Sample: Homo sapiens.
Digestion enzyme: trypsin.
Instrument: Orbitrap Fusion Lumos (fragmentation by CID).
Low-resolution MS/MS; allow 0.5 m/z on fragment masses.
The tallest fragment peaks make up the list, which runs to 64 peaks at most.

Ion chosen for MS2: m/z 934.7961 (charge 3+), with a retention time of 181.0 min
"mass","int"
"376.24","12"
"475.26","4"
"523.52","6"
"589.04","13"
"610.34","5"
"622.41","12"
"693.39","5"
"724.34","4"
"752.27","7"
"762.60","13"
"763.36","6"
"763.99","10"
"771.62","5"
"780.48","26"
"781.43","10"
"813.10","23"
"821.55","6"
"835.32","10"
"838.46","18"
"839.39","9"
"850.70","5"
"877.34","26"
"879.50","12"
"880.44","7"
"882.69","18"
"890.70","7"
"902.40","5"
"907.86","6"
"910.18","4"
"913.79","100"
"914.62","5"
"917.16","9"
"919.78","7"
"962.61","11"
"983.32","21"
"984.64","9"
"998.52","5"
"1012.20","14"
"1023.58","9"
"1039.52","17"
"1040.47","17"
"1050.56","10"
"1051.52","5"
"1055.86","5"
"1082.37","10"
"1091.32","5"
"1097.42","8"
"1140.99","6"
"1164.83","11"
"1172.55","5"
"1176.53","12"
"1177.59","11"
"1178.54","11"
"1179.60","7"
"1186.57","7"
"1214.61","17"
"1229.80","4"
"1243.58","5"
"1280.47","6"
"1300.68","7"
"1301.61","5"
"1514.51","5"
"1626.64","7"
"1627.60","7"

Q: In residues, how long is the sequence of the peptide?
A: 20 residues long.

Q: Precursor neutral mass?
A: 2801.366 Da, which is the difference m/z − 1.00728 multiplied by 3.

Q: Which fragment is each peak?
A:
376.24,y1+
475.26,y2+
622.41,y3+
693.39,y4+
780.48,y5+
879.50,y6+
1039.52,y7+
1176.53,y8+
589.04,y8++
762.60,y11++
984.64,y15++
1172.55,y18++
1229.80,y19++
835.32,b5+
1626.64,b12+
882.69,b13++
962.61,b14++
1012.20,b15++
1164.83,b18++
781.43,y5+ isotope
880.44,y6+ isotope
1177.59,y8+ isotope
1627.60,b12+ isotope

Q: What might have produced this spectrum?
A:
1) [TMT6plex]-DDM[Oxidation]LDVETDAYIHC[Carbamidomethyl]VSAFVK[TMT6plex], 0.98

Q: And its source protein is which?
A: Exocyst complex component 7 (EXOC7, Q9UPT5), residues 354 to 373.

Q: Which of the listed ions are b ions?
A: b5, b12, b13, b14, b15 and b18.

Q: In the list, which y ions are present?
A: y1, y2, y3, y4, y5, y6, y7, y8, y11, y15, y18 and y19.